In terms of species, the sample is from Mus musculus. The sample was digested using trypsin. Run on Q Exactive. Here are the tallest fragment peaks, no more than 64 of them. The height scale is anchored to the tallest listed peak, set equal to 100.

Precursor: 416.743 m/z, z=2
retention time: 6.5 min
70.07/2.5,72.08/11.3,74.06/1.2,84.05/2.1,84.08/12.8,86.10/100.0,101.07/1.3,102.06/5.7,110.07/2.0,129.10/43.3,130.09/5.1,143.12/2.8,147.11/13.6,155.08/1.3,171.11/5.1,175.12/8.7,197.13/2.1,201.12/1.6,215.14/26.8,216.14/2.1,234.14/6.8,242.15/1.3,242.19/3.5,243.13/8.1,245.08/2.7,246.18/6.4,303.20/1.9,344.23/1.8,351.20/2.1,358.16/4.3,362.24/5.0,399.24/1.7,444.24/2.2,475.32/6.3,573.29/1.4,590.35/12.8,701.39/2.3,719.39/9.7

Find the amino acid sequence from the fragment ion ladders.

The precursor sits at m/z 416.743 with charge 2+, so the neutral mass is 831.471 Da.

y series, read from the C-terminus, beginning at water plus a proton (19.018):
y1 147.11: +128.09 = K
y2 234.14: +87.03 = S
y3 362.24: +128.10 = K
y4 475.32: +113.08 = L/I
y5 590.35: +115.03 = D
y6 719.39: +129.04 = E
MH+ exceeds the last y ion by 113.09, corresponding to L/I

b series, N-terminal end first, starting from the mass of a proton (1.007):
b2 243.13: +242.12 = a mass that would fit E + L/I, or K + N
b3 358.16: +115.03 = D

The peptide matched here is LEDLKSK; its mass is calculated as 831.470 Da. The steps do not tell L from I, so the letters chosen there are not shown by the ladders.

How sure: 0.95
Competing matches: IEDLKSK - 0.05
Peaks accounted for, taking the likeliest candidate: 84.05 -> imm(E-H2O) | 84.08 -> imm(K-NH3) | 86.10 -> imm(L/I) | 102.06 -> imm(E) | 129.10 -> y1-H2O | 130.09 -> y1-NH3 | 147.11 -> y1 | 215.14 -> a2 | 234.14 -> y2 | 242.19 -> LK internal | 243.13 -> b2 | 245.08 -> ED internal | 344.23 -> y3-H2O | 351.20 -> y6-H2O 2+ | 358.16 -> b3 | 362.24 -> y3 | 444.24 -> DLKS internal | 475.32 -> y4 | 590.35 -> y5 | 701.39 -> y6-H2O | 719.39 -> y6